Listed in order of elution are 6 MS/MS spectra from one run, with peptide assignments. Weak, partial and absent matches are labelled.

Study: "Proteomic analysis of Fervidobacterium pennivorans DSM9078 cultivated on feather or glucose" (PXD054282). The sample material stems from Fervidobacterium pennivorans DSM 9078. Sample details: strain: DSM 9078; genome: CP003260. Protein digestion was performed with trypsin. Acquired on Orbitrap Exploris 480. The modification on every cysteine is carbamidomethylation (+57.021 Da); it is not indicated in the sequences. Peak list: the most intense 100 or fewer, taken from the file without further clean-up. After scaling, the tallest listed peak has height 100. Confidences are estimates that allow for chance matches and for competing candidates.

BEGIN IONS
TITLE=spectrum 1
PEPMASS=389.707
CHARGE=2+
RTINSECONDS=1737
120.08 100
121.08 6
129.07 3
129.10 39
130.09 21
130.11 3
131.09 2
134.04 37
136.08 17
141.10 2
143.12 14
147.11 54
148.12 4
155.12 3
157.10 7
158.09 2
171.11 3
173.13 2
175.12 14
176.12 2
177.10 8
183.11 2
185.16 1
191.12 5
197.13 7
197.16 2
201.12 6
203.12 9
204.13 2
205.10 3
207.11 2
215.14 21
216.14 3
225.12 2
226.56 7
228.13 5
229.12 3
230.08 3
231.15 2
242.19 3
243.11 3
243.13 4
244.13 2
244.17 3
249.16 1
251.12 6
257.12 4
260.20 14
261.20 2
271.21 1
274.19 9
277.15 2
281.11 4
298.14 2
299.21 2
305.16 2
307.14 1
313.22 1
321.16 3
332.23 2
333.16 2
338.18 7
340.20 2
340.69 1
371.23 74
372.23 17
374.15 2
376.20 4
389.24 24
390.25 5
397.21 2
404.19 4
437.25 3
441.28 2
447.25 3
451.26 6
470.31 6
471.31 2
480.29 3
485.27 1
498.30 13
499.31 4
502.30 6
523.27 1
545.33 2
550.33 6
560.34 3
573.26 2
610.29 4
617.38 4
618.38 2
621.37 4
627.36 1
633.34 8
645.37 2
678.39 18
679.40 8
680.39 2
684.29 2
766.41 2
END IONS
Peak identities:
120.08  immonium F
134.04  y1
498.30  b6
470.31  a6
121.08  immonium F isotope
281.11  y2
617.38  a7
499.31  b6 isotope
257.12  internal-AGAG
242.19  b2
480.29  b6-H2O
441.28  b5
645.37  b7
471.31  a6 isotope
333.16  internal-GAGF
618.38  a7 isotope
627.36  b7-H2O
313.22  b3
Hits:
1) KIAGAGFD [0.75]
2) another sequence or form [0.25]

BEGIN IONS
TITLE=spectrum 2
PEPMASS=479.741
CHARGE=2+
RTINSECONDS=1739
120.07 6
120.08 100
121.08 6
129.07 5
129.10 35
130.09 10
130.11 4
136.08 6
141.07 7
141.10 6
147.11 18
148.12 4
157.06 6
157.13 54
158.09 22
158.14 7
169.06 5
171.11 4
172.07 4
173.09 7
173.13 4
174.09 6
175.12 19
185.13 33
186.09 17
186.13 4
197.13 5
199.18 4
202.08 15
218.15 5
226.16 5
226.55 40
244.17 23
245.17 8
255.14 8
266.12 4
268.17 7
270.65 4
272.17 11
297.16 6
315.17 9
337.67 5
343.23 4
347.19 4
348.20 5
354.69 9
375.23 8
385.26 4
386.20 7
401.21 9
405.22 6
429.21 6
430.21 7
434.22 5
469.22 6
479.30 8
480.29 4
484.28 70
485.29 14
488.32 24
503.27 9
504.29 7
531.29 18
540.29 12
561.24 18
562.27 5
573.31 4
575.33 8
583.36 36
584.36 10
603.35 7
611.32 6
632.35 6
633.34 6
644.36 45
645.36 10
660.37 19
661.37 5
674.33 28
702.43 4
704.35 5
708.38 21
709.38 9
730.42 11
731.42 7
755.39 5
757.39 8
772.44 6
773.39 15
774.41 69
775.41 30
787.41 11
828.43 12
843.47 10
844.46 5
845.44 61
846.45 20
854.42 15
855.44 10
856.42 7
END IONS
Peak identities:
644.36  y5
158.09  a2
175.12  y1
186.09  b2
773.39  y6
272.17  y2
645.36  y5 isotope
255.14  y2-NH3
169.06  b2-NH3
755.39  y6-H2O
385.26  y3
Hits:
1) NAECVLPR [0.75]
2) another sequence or form [0.25]

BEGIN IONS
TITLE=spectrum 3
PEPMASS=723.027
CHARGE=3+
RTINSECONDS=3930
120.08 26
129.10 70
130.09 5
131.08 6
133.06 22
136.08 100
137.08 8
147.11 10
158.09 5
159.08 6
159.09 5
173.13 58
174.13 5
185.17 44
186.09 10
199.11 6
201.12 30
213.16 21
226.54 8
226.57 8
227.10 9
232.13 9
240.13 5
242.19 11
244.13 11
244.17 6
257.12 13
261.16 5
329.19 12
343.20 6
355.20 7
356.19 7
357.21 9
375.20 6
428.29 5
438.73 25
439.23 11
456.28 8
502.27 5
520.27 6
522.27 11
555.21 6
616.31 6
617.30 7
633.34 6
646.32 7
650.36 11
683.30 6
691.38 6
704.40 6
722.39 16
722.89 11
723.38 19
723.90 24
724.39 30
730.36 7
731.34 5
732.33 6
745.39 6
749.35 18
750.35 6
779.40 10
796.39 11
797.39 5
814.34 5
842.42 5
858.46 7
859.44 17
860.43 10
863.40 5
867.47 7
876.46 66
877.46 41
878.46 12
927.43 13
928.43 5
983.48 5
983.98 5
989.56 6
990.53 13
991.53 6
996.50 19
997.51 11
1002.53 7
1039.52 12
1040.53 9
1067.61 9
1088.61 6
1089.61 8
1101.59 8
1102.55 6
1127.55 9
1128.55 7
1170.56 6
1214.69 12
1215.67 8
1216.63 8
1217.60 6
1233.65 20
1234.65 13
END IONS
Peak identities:
136.08  immonium Y
129.10  y1-H2O
876.46  y7
173.13  a2
185.17  internal-VL-CO
877.46  y7 isotope
201.12  b2
120.08  immonium F
438.73  y7++
213.16  internal-VL
996.50  b8
859.44  y7-NH3
1039.52  y8
878.46  y7 2nd isotope
439.23  y7++ isotope
522.27  y4
650.36  y5
244.13  y2-NH3
997.51  b8 isotope
242.19  internal-LK
147.11  y1
779.40  y6
860.43  y7-NH3 isotope
227.10  internal-PE
357.21  internal-LKD
1127.55  b9
1040.53  y8 isotope
456.28  internal-VLKD
137.08  immonium Y isotope
867.47  b7
858.46  y7-H2O
1128.55  b9 isotope
355.20  internal-PEK
730.36  internal-PEKFNN
1170.56  y9
375.20  y3
633.34  y5-NH3
199.11  internal-PE-CO
520.27  y8++
704.40  b6
131.08  y2++
130.09  y1-NH3
174.13  a2 isotope
983.98  y15++ isotope
983.48  y15++
502.27  internal-PEKF
261.16  y2
Hits:
1) TVLKDFYEMYPEKFNNK isolated at M+1 [0.99]
Modified residues: none
Calculated monoisotopic mass: 2165.0503 Da
Protein match: Alpha-1,4 glucan phosphorylase (Ferpe_1806, H9UEB6)
Protein positions: 455-471

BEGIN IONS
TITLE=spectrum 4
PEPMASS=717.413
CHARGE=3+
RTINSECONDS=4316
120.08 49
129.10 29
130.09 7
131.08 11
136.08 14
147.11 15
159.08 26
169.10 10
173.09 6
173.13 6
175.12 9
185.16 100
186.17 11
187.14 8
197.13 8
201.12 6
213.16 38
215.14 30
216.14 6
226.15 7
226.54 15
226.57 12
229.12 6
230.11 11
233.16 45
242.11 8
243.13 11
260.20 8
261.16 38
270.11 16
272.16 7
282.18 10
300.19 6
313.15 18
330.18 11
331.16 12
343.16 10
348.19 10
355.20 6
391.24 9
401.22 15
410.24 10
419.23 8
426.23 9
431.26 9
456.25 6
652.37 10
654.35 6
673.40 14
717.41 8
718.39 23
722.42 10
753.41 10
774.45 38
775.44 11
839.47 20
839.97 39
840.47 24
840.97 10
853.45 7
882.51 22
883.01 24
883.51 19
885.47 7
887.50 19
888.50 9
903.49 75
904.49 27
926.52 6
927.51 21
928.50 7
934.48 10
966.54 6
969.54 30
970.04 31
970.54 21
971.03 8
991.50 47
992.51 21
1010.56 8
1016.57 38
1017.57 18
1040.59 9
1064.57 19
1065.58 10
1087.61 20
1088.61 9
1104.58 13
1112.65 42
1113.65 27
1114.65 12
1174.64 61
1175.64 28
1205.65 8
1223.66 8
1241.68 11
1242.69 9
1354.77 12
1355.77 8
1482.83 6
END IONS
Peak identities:
185.16  a2
1112.65  y10
213.16  b2
970.04  y18++ isotope
969.54  y18++
129.10  y1-H2O
1113.65  y10 isotope
883.01  y16++ isotope
882.51  y16++
970.54  y18++ 2nd isotope
883.51  y16++ 2nd isotope
887.50  y8
313.15  internal-PSQ
147.11  y1
1114.65  y10 2nd isotope
1354.77  y12
186.17  a2 isotope
1241.68  y11
343.16  internal-SSPA
282.18  b3-H2O
410.24  internal-PALQ
888.50  y8 isotope
426.23  internal-PSQI
391.24  y3
1010.56  y19-NH3++
260.20  y2
1355.77  y12 isotope
130.09  y1-NH3
300.19  b3
355.20  internal-EPK
1482.83  y13
Hits:
1) IVSSPALQLEPKPSQIAMLK [0.99]
Modified residues: none
Calculated monoisotopic mass: 2149.2181 Da
Protein match: Lysophospholipase (Ferpe_0057, H9U9M6)
Protein positions: 106-125

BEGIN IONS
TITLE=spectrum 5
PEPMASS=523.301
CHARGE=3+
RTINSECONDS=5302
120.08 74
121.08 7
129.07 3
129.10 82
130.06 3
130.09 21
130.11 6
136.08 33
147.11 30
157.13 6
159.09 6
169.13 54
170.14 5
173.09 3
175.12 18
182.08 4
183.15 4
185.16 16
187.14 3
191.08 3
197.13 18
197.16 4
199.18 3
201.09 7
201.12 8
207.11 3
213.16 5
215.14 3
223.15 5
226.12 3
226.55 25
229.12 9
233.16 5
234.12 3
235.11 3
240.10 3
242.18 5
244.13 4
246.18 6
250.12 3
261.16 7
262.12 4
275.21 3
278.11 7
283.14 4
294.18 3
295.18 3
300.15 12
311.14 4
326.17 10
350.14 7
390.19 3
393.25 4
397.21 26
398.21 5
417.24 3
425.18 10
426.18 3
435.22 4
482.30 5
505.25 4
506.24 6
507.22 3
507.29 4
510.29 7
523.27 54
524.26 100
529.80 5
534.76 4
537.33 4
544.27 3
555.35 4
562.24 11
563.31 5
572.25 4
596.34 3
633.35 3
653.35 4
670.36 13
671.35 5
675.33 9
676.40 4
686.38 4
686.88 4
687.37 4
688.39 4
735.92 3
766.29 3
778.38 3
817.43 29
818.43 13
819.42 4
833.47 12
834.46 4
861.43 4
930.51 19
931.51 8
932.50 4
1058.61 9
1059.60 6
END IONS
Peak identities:
129.10  y1-H2O
120.08  immonium F
169.13  a2
136.08  immonium Y
147.11  y1
817.43  y6
397.21  b4
130.09  y1-NH3
930.51  y7
197.13  b2
818.43  y6 isotope
670.36  y5
300.15  internal-VEA
425.18  internal-FYN
326.17  b3
229.12  internal-VE
1058.61  y8
201.12  internal-VE-CO
931.51  y7 isotope
510.29  b5
201.09  internal-EA
261.16  internal-IF
278.11  internal-YN
121.08  immonium F isotope
1059.60  y8 isotope
130.11  y1-H2O isotope
246.18  y2
233.16  internal-IF-CO
242.18  internal-IK
529.80  y8++
482.30  a5
170.14  a2 isotope
398.21  b4 isotope
507.29  y4
393.25  y3
572.25  internal-FYNF
653.35  b11-NH3++
262.12  internal-NF
311.14  internal-FY
283.14  internal-FY-CO
250.12  internal-YN-CO
735.92  y12++
234.12  internal-NF-CO
173.09  internal-EA-CO
426.18  internal-FYN isotope
Hits:
1) PVEAIKIFYNFVK [0.99]
Modified residues: none
Calculated monoisotopic mass: 1566.8810 Da
Protein match: Large ribosomal subunit protein uL10 (rplJ, H9UF11)
Protein positions: 95-107

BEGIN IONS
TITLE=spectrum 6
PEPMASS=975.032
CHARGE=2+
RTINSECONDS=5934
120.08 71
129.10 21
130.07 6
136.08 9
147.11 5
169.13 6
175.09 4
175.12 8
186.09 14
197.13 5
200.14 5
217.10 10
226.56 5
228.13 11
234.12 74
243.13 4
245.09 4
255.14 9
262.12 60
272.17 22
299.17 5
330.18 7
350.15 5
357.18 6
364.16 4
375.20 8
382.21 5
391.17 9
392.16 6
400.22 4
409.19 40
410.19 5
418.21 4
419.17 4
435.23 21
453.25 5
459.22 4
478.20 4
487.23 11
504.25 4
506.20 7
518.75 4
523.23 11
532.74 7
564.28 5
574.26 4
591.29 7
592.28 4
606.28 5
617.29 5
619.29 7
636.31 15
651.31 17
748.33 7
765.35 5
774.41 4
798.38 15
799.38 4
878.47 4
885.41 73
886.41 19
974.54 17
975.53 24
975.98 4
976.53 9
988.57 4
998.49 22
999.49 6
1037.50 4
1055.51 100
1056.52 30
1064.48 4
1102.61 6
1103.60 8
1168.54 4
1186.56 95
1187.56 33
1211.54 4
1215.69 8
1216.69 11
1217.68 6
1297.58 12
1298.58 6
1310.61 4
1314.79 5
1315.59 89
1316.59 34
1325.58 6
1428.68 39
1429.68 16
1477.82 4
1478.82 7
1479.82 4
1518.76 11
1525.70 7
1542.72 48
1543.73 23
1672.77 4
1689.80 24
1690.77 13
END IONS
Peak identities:
129.10  y1-H2O
186.09  b2
1216.69  y11
136.08  immonium Y
1103.60  y10
1478.82  y13
1217.68  y11 isotope
147.11  y1
382.21  b4-H2O
617.29  b6-NH3
453.25  b5-H2O
299.17  b3
988.57  y9
1479.82  y13 isotope
400.22  b4
Hits:
1) ANLTAYVLN[Deamidated]ANTLTDIIK [0.55]
2) another sequence or form [0.45]